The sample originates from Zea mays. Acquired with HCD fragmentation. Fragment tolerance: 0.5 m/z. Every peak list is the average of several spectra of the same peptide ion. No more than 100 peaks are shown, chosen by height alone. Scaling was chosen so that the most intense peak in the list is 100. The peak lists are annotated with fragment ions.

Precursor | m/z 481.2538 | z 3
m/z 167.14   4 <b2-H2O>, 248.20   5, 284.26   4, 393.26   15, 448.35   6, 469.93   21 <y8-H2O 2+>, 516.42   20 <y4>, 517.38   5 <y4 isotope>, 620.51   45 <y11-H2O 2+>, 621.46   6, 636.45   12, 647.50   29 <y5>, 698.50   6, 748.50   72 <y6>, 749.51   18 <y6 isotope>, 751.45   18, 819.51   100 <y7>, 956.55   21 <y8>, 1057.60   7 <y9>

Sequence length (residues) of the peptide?
It has 13 residues.

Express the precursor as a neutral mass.
Applying (m/z − 1.00728) × 3 yields 1440.740 Da.

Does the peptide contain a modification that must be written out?
No, nothing to report.

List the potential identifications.
ALEATHATMLLDR - confident

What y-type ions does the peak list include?
y4, y5, y6, y7, y8 and y9.

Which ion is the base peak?
m/z 819.51 is due to y7, that is, the last 7 residues (ATMLLDR), charge 1+.

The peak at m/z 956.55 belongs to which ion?
The peak at m/z 956.55 is the ion y8, which here means the last 8 residues (HATMLLDR), charge 1+.